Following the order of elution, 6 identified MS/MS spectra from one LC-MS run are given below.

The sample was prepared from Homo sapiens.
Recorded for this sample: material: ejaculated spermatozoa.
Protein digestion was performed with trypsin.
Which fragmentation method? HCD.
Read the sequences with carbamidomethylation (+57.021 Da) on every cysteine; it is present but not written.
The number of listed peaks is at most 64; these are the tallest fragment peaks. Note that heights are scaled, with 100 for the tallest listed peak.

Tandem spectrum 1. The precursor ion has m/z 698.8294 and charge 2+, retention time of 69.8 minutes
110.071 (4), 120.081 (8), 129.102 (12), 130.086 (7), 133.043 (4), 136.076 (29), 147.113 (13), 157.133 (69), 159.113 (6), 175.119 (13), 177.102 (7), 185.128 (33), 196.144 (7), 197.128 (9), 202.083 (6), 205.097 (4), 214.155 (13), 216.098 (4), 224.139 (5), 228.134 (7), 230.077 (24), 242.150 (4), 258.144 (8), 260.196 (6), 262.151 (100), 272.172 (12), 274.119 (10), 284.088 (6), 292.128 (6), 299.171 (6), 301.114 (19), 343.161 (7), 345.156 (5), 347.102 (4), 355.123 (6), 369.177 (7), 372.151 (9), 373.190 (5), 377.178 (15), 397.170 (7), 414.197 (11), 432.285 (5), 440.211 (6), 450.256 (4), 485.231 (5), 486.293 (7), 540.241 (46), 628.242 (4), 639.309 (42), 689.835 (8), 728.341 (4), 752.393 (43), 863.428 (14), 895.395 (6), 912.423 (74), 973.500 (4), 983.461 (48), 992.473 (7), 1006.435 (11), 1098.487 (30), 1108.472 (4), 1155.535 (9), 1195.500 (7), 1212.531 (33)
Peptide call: ALNDACLVYDSR
Assignment confidence: high
Modifications: only the fixed ones | Elemental formula: C58H93N17O21S | Backbone bonds with an ion: 10 of 11 | Species: Homo sapiens | Neutral mass: 1395.644 Da
Fragment annotation:
110.071 4 ?
120.081 8 ?
129.102 12 ?
130.086 7 ?
133.043 4 imm. C(cam)
136.076 29 imm. Y
147.113 13 ?
157.133 69 a2
159.113 6 ?
175.119 13 y1
177.102 7 ?
185.128 33 b2
196.144 7 ?
197.128 9 ?
202.083 6 int(ND-28)
205.097 4 ?
214.155 13 ?
216.098 4 ?
224.139 5 ?
228.134 7 int(LN)
230.077 24 int(ND)
242.150 4 ?
258.144 8 ?
260.196 6 ?
262.151 100 y2
272.172 12 ?
274.119 10 ?
284.088 6 ?
292.128 6 ?
299.171 6 b3
301.114 19 int(NDA)
343.161 7 int(LND)
345.156 5 int(ACL)
347.102 4 int(DAC)
355.123 6 ?
369.177 7 ?
372.151 9 ?
373.190 5 int(CLV)
377.178 15 y3
397.170 7 b4-17
414.197 11 b4
432.285 5 ?
440.211 6 ?
450.256 4 ?
485.231 5 b5
486.293 7 ?
540.241 46 y4
628.242 4 b6-17
639.309 42 y5
689.835 8 ?
728.341 4 ?
752.393 43 y6
863.428 14 ?
895.395 6 y7-17
912.423 74 y7
973.500 4 ?
983.461 48 y8
992.473 7 ?
1006.435 11 ?
1098.487 30 y9
1108.472 4 ?
1155.535 9 ?
1195.500 7 y10-17
1212.531 33 y10
Apparently also in the isolation window: QLYEGCVDTALK, charge 2, m/z 698.84; its peaks: y1 147.113, b2 242.150, y2 260.196, y4 432.285, y8 863.428, y9 992.473, y10 1155.535

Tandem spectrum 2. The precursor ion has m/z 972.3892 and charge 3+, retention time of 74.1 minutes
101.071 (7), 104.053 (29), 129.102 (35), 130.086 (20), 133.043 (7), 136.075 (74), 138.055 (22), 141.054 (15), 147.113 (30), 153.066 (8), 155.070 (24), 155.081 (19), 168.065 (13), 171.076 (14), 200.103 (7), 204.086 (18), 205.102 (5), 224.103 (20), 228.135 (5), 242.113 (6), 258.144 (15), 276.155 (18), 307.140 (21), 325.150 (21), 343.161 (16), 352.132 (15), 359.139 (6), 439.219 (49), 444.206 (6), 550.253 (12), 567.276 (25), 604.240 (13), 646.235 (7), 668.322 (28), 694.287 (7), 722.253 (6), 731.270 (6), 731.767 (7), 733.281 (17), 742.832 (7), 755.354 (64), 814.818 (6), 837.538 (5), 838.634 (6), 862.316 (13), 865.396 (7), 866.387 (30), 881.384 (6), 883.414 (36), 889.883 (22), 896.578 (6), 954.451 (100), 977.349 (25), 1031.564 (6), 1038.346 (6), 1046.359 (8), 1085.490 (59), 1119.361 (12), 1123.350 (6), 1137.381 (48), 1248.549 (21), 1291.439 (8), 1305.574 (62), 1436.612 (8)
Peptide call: (ac)-GKDTCEEDCPGSTMGYMAQSTQYEK
Assignment confidence: high
Modifications: acetylation on the N-terminus | Elemental formula: C117H179N31O48S4 | Backbone bonds with an ion: 21 of 24 | Species: Homo sapiens | Neutral mass: 2914.146 Da
Fragment annotation:
101.071 7 imm. Q
104.053 29 imm. M
129.102 35 y1-18
130.086 20 y1-17
133.043 7 imm. C(cam)
136.075 74 imm. Y
138.055 22 ?
141.054 15 ?
147.113 30 y1
153.066 8 ?
155.070 24 ?
155.081 19 int(PG)
168.065 13 ?
171.076 14 ?
200.103 7 int(AQ)
204.086 18 ?
205.102 5 ?
224.103 20 int(PGS-18)
228.135 5 b2
242.113 6 int(PGS)
258.144 15 y2-18
276.155 18 y2
307.140 21 ?
325.150 21 b3-18
343.161 16 b3
352.132 15 int(MGY)
359.139 6 ?
439.219 49 y3
444.206 6 b4
550.253 12 y4-17
567.276 25 y4
604.240 13 b5
646.235 7 b11^2
668.322 28 y5
694.287 7 ?
722.253 6 ?
731.270 6 b13-18^2
731.767 7 b13-17^2
733.281 17 b6
742.832 7 ?
755.354 64 y6
814.818 6 ?
837.538 5 ?
838.634 6 ?
862.316 13 b7
865.396 7 y7-18
866.387 30 y7-17
881.384 6 y16-17^2
883.414 36 y7
889.883 22 y16^2
896.578 6 ?
954.451 100 y8
977.349 25 b8
1031.564 6 ?
1038.346 6 ?
1046.359 8 ?
1085.490 59 y9
1119.361 12 b9-18
1123.350 6 ?
1137.381 48 b9
1248.549 21 y10
1291.439 8 b11
1305.574 62 y11
1436.612 8 y12

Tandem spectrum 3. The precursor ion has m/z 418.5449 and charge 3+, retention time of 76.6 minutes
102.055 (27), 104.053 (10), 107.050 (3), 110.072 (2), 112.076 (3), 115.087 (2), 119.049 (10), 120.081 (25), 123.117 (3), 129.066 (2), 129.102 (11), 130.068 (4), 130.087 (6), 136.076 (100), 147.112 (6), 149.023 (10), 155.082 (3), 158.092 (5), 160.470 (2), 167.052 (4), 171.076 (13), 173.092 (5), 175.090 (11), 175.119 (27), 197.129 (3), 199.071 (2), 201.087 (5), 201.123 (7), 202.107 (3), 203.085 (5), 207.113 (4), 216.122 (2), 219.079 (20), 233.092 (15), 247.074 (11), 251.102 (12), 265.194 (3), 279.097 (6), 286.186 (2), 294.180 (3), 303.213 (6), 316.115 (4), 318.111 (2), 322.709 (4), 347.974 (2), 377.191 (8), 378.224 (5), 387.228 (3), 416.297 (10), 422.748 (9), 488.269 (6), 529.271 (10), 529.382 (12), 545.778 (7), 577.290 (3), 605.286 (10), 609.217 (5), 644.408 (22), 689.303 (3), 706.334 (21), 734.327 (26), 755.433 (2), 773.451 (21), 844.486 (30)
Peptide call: YDMAEDLLKR
Assignment confidence: high
Modifications: none | Elemental formula: C54H88N14O18S | Backbone bonds with an ion: 9 of 9 | Species: Homo sapiens | Neutral mass: 1252.613 Da
Fragment annotation:
102.055 27 imm. E
104.053 10 imm. M
107.050 3 ?
110.072 2 ?
112.076 3 ?
115.087 2 ?
119.049 10 ?
120.081 25 ?
123.117 3 ?
129.066 2 ?
129.102 11 ?
130.068 4 ?
130.087 6 ?
136.076 100 imm. Y
147.112 6 ?
149.023 10 ?
155.082 3 ?
158.092 5 y1-17
160.470 2 ?
167.052 4 ?
171.076 13 ?
173.092 5 int(AE-28)
175.090 11 int(MA-28)
175.119 27 y1
197.129 3 ?
199.071 2 ?
201.087 5 int(AE)
201.123 7 ?
202.107 3 ?
203.085 5 int(MA)
207.113 4 ?
216.122 2 ?
219.079 20 int(DM-28)
233.092 15 ?
247.074 11 int(DM)
251.102 12 a2
265.194 3 y4^2
279.097 6 b2
286.186 2 y2-17
294.180 3 ?
303.213 6 y2
316.115 4 int(AED)
318.111 2 int(DMA)
322.709 4 y5^2
347.974 2 ?
377.191 8 ?
378.224 5 y6-18^2
387.228 3 y6^2
416.297 10 y3
422.748 9 y7^2
488.269 6 y8^2
529.271 10 ?
529.382 12 y4
545.778 7 y9^2
577.290 3 ?
605.286 10 ?
609.217 5 ?
644.408 22 y5
689.303 3 ?
706.334 21 ?
734.327 26 ?
755.433 2 y6-18
773.451 21 y6
844.486 30 y7

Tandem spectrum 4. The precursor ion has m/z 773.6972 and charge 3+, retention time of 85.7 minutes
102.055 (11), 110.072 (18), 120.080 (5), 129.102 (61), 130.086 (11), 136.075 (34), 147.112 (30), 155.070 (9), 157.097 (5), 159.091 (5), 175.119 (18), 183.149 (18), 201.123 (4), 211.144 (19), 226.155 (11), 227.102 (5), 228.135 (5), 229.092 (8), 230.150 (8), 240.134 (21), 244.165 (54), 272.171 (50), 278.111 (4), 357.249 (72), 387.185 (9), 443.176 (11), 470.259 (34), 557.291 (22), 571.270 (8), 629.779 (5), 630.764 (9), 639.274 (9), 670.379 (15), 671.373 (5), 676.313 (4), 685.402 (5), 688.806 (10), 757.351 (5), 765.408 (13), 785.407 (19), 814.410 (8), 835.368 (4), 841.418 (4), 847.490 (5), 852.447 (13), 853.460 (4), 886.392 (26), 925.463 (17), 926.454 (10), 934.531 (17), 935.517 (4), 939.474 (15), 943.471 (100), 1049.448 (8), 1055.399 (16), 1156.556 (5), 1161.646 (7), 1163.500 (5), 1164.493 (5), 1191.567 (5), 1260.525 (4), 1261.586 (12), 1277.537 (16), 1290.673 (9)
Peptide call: (pyro)-QTETKWEYNNVGTDLSPEPK
Assignment confidence: high
Modifications: cyclisation to pyroglutamate on the N-terminus | Elemental formula: C102H151N25O37 | Backbone bonds with an ion: 14 of 19 | Neutral mass: 2318.070 Da
Fragment annotation:
102.055 11 imm. E
110.072 18 ?
120.080 5 ?
129.102 61 y1-18
130.086 11 y1-17
136.075 34 imm. Y
147.112 30 y1
155.070 9 ?
157.097 5 int(VG)
159.091 5 imm. W
175.119 18 ?
183.149 18 ?
201.123 4 int(LS)
211.144 19 ?
226.155 11 y2-18
227.102 5 int(PE)
228.135 5 ?
229.092 8 int(NN)
230.150 8 int(TK)
240.134 21 ?
244.165 54 y2
272.171 50 ?
278.111 4 int(YN)
357.249 72 ?
387.185 9 ?
443.176 11 b4
470.259 34 y4
557.291 22 y5
571.270 8 b5
629.779 5 ?
630.764 9 b10-17^2
639.274 9 b10^2
670.379 15 y6
671.373 5 ?
676.313 4 ?
685.402 5 ?
688.806 10 b11^2
757.351 5 b6
765.408 13 ?
785.407 19 y7
814.410 8 ?
835.368 4 ?
841.418 4 ?
847.490 5 ?
852.447 13 ?
853.460 4 ?
886.392 26 b7
925.463 17 y9-18
926.454 10 ?
934.531 17 ?
935.517 4 ?
939.474 15 ?
943.471 100 y9
1049.448 8 b8
1055.399 16 ?
1156.556 5 ?
1161.646 7 ?
1163.500 5 b9
1164.493 5 b9+i
1191.567 5 ?
1260.525 4 b10-17
1261.586 12 ?
1277.537 16 b10
1290.673 9 ?
Apparently also in the isolation window: EKENLSYDLVPLK, charge 2, m/z 774.42; its peaks: y3 357.249, b3 387.185, y7 847.490, y10 1161.646

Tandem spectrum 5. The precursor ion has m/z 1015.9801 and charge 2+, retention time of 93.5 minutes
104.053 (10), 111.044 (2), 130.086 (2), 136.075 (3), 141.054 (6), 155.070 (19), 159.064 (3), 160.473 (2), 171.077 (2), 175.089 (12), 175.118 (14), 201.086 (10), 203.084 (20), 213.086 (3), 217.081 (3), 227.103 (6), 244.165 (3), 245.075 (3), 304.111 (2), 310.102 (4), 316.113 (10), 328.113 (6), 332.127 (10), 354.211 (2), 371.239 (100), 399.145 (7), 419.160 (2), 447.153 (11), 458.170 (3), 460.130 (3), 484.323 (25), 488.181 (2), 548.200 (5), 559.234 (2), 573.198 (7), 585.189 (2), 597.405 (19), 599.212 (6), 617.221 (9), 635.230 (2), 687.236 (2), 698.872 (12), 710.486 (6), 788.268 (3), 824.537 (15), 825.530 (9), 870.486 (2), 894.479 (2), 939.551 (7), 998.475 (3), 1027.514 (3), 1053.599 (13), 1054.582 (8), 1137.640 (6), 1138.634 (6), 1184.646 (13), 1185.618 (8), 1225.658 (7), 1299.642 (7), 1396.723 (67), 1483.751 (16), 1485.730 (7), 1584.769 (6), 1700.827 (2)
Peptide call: MAEDTSPN(deam)MNDNILLPVR
Assignment confidence: fairly high
Close rivals: MAEDTSPNMN(deam)DNILLPVR (very low)
The site of the modification is ambiguous.
Modifications: deamidation on N8 | Elemental formula: C84H139N23O31S2 | Backbone bonds with an ion: 14 of 17 | Species: Homo sapiens | Neutral mass: 2029.946 Da
Fragment annotation, assuming the first:
104.053 10 imm. M
111.044 2 ?
130.086 2 ?
136.075 3 ?
141.054 6 ?
155.070 19 ?
159.064 3 ?
160.473 2 ?
171.077 2 ?
175.089 12 a2
175.118 14 y1
201.086 10 int(AE)
203.084 20 b2
213.086 3 int(PN(deam))
217.081 3 int(DT)
227.103 6 ?
244.165 3 ?
245.075 3 int(ED)
304.111 2 int(DTS)
310.102 4 ?
316.113 10 int(AED)
328.113 6 ?
332.127 10 b3
354.211 2 y3-17
371.239 100 y3
399.145 7 ?
419.160 2 a4
447.153 11 b4
458.170 3 int(PN(deam)MN)
460.130 3 ?
484.323 25 y4
488.181 2 ?
548.200 5 b5
559.234 2 ?
573.198 7 int(PN(deam)MND)
585.189 2 ?
597.405 19 y5
599.212 6 ?
617.221 9 b6-18
635.230 2 b6
687.236 2 int(PN(deam)MNDN)
698.872 12 y12^2
710.486 6 y6
788.268 3 ?
824.537 15 y7
825.530 9 ?
870.486 2 ?
894.479 2 ?
939.551 7 y8
998.475 3 ?
1027.514 3 ?
1053.599 13 y9
1054.582 8 ?
1137.640 6 ?
1138.634 6 ?
1184.646 13 y10
1185.618 8 ?
1225.658 7 ?
1299.642 7 ?
1396.723 67 y12
1483.751 16 y13
1485.730 7 ?
1584.769 6 ?
1700.827 2 ?

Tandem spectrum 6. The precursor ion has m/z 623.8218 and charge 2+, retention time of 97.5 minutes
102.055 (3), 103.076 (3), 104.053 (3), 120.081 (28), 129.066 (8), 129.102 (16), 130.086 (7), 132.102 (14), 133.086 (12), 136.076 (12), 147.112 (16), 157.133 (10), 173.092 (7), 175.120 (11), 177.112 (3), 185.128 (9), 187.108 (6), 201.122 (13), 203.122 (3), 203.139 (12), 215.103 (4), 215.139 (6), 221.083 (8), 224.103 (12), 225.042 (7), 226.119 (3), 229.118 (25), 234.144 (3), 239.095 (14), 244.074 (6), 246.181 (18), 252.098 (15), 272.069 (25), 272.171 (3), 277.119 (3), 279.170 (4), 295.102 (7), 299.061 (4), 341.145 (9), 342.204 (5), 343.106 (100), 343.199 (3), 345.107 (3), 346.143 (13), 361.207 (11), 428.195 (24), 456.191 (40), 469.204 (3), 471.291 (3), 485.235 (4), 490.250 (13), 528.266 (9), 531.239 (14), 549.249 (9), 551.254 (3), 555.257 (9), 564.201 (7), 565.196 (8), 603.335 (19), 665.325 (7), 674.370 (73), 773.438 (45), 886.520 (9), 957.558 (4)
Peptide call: Q(deam)CALVALEDVK
Assignment confidence: high
Modifications: deamidation on Q1 | Elemental formula: C53H91N13O19S | Backbone bonds with an ion: 9 of 10 | Species: Homo sapiens | Neutral mass: 1245.629 Da
Fragment annotation:
102.055 3 a1
103.076 3 ?
104.053 3 ?
120.081 28 ?
129.066 8 ?
129.102 16 y1-18
130.086 7 y1-17
132.102 14 ?
133.086 12 ?
136.076 12 ?
147.112 16 y1
157.133 10 int(AL-28)
173.092 7 ?
175.120 11 ?
177.112 3 ?
185.128 9 int(AL)
187.108 6 int(DV-28)
201.122 13 ?
203.122 3 ?
203.139 12 ?
215.103 4 int(DV)
215.139 6 ?
221.083 8 ?
224.103 12 ?
225.042 7 ?
226.119 3 ?
229.118 25 ?
234.144 3 ?
239.095 14 ?
244.074 6 ?
246.181 18 y2
252.098 15 ?
272.069 25 b2-18
272.171 3 ?
277.119 3 ?
279.170 4 ?
295.102 7 ?
299.061 4 ?
341.145 9 ?
342.204 5 ?
343.106 100 b3-18
343.199 3 y3-18
345.107 3 ?
346.143 13 ?
361.207 11 y3
428.195 24 ?
456.191 40 b4-18
469.204 3 ?
471.291 3 ?
485.235 4 ?
490.250 13 y4
528.266 9 ?
531.239 14 ?
549.249 9 ?
551.254 3 ?
555.257 9 b5-18
564.201 7 ?
565.196 8 ?
603.335 19 y5
665.325 7 ?
674.370 73 y6
773.438 45 y7
886.520 9 y8
957.558 4 y9